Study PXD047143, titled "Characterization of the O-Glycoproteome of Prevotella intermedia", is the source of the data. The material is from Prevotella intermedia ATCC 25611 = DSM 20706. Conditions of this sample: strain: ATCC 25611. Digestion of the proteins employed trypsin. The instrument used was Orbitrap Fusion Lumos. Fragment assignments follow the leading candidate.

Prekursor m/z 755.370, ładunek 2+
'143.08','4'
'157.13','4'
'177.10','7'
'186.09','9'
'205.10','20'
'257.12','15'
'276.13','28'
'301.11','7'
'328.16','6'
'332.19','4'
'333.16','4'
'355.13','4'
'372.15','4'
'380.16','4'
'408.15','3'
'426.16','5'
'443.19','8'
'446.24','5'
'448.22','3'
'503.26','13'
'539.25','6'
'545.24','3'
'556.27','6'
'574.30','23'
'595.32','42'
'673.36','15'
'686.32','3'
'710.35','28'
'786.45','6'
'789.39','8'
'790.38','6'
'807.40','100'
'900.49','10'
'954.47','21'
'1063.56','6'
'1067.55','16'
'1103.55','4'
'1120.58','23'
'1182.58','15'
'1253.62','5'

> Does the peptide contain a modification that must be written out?
Yes. Reportable: deamidation on N9.

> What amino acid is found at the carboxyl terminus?
Arginine, symbol R.

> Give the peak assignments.
143.08: b2 | 186.09: internal AN | 257.12: b3 | 301.11: internal NAD | 328.16: b4 | 372.15: internal ANAD | 426.16: b5-NH3 | 443.19: b5 | 539.25: b6-NH3 | 556.27: b6 | 595.32: y5 | 686.32: b7-NH3 | 710.35: y6 | 789.39: y7-H2O | 790.38: y7-NH3 | 807.40: y7 | 954.47: y8 | 1067.55: y9 | 1182.58: y10 | 1253.62: y11

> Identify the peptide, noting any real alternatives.
1) AANADLFPN[Deamidated]SIYGR (confidence 98%)

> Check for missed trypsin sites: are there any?
None were missed.

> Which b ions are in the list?
b2, b3, b4, b5 and b6.

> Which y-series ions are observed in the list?
y5, y6, y7, y8, y9, y10 and y11.